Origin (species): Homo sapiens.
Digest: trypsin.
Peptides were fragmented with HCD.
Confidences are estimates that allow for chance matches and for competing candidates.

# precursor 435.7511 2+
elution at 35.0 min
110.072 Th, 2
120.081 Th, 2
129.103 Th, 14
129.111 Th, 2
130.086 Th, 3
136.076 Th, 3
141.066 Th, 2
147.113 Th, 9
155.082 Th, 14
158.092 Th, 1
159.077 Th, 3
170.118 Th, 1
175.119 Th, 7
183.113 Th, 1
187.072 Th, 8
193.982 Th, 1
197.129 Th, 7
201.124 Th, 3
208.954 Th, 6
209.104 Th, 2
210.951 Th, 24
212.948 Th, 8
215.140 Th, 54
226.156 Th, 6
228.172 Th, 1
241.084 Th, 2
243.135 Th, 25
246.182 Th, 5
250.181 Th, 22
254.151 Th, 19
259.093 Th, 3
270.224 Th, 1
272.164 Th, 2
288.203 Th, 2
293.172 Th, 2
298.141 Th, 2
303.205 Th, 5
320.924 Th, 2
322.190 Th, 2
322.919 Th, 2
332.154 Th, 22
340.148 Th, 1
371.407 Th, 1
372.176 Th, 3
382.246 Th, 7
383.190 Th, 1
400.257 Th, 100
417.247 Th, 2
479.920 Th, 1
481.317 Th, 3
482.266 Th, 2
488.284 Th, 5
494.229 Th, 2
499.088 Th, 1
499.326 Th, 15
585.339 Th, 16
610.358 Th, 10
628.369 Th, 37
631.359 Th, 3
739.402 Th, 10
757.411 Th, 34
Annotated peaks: y1 at 147.113; y2 at 246.182; y3 at 303.205; y4 at 400.257; y5 at 499.326; y6 at 628.369; y7 at 757.411; b2 at 243.135; b3 at 372.176; y1-H2O at 129.103; y1-NH3 at 130.086; y2-H2O at 228.172; y4-H2O at 382.246; y6-H2O at 610.358; y7-H2O at 739.402; a2 at 215.140; internal PG at 155.082; internal VP at 197.129; internal Q[+0.9840]E-H2O at 241.084; internal VPG at 254.151; internal Q[+0.9840]E at 259.093
Candidate peptides: {"IQ[+0.9840]EVPGVK": "near certain"}
Modifications: deamidation on Q2
Theoretical neutral mass: 869.4858 Da
Precursor error: +2.1 ppm
Cleavages seen: 7 of 7
Protein's organism: Homo sapiens
Neutral mass: 869.488 Da
Order taken from the database: none